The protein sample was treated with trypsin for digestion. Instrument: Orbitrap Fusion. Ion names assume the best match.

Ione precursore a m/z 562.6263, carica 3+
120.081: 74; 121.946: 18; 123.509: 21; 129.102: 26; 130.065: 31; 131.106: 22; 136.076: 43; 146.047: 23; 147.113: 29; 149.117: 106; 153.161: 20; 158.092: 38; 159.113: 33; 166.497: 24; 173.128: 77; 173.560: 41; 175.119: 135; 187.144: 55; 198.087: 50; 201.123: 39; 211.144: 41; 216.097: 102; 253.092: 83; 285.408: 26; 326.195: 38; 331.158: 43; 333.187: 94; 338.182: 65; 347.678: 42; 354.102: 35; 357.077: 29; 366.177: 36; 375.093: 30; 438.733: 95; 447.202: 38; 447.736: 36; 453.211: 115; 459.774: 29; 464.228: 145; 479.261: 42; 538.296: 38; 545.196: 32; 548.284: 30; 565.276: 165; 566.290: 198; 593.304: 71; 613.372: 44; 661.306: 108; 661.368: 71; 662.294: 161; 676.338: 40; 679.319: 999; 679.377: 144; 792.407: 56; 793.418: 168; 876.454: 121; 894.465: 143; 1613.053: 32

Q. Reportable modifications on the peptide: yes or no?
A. No modification to report.

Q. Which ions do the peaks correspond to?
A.
* 158.092 = y1-NH3
* 173.128 = a2
* 175.119 = y1
* 198.087 = int. NT-H2O
* 201.123 = b2
* 216.097 = int. NT
* 253.092 = int. HD
* 331.158 = y6-H2O²⁺
* 333.187 = y3
* 338.182 = b3
* 366.177 = int. HDL
* 438.733 = b8-H2O²⁺
* 447.202 = y4-NH3
* 447.736 = b8²⁺
* 453.211 = b4
* 464.228 = y4
* 479.261 = int. HDLL
* 538.296 = a5
* 548.284 = b5-H2O
* 565.276 = y5
* 566.290 = b5
* 661.306 = y6-H2O
* 661.368 = b6-H2O
* 662.294 = y6-NH3
* 679.319 = y6
* 679.377 = b6
* 792.407 = y7
* 793.418 = b7
* 876.454 = b8-H2O
* 894.465 = b8

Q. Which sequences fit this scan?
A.
1) TVHDLLNTINTMSAR (99%)

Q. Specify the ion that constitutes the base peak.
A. The ion y6 gives the peak at m/z 679.319; it corresponds to the last 6 residues (NTMSAR), charge 1+.

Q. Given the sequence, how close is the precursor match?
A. Calculated m/z: 562.6262; error: +0.2 ppm.